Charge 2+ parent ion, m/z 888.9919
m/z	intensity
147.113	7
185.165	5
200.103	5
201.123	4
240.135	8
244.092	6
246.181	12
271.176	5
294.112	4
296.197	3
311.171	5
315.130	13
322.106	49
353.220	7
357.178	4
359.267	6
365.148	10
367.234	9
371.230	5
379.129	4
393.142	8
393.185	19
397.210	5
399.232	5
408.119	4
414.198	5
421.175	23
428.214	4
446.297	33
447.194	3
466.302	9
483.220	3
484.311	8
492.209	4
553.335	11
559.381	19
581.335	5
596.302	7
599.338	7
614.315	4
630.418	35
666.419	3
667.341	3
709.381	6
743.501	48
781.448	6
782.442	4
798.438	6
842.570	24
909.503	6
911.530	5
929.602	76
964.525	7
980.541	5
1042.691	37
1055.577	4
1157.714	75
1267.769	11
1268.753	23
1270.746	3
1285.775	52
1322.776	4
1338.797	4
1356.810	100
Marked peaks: y1 (147.11), y2 (246.18), y3 (359.27), y4 (446.30), y5 (559.38), y6 (630.42), y7 (743.50), y8 (842.57), y9 (929.60), y10 (1042.69), y11 (1157.71), y12 (1285.78), y13 (1356.81), b3 (322.11), b4 (421.18), b5 (492.21), y12-H2O (1267.77), y12-NH3 (1268.75), y13-H2O (1338.80), a3 (294.11), int(AQ) (200.10), int(LS) (201.12), int(QD) (244.09), int(AQD) (315.13), int(QDL) (357.18), int(SVLA) (371.23), int(VAQD) (414.20), int(AQDL) (428.21)
Best hit: GC[Trioxidation]IVAQDLSVLALSIVK, 0.85
Theoretical neutral mass: 1775.9703 Da | Precursor error: -0.6 ppm | Matched intensity: 76% | Bond coverage: 14 of 16 | Source protein: Small ribosomal subunit protein eS6 (RPS6A, A0A1D8PL99) | Residues: 99-115 | Protein's organism: Candida albicans | Order not shown by the fragments: G1-I3

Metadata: Species: Candida albicans. Sample details: strain: T0; genotype: wild type; material: cells; medium: YPD; time: exponential phase (OD 1.0-1.5). The protease here was trypsin. Instrument: Q Exactive.